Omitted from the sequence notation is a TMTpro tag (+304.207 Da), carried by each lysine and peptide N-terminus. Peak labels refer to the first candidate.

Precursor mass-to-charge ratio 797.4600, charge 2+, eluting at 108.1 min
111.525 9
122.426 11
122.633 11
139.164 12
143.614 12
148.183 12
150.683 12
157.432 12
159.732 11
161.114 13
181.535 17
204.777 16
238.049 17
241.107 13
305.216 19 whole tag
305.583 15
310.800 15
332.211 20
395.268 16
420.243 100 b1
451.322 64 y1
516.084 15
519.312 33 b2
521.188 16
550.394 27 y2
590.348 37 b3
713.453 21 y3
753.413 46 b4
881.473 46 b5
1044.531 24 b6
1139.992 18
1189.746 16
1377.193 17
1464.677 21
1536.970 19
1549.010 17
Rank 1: DVAYQYVK - confident
Bonds covered: 7 of 7
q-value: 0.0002
Precursor neutral mass: 1592.905 Da
Order not shown by the fragments: none

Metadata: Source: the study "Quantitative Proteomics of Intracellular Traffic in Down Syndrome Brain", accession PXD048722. organism=Mus musculus. Conditions of this sample: strain: Ts65Dn x B6C3F1 offspring; material: cerebral cortex synaptic fraction; extract: Triton-insoluble synaptic fraction. Proteins were subjected to digestion with trypsin. MS instrument: Orbitrap Fusion.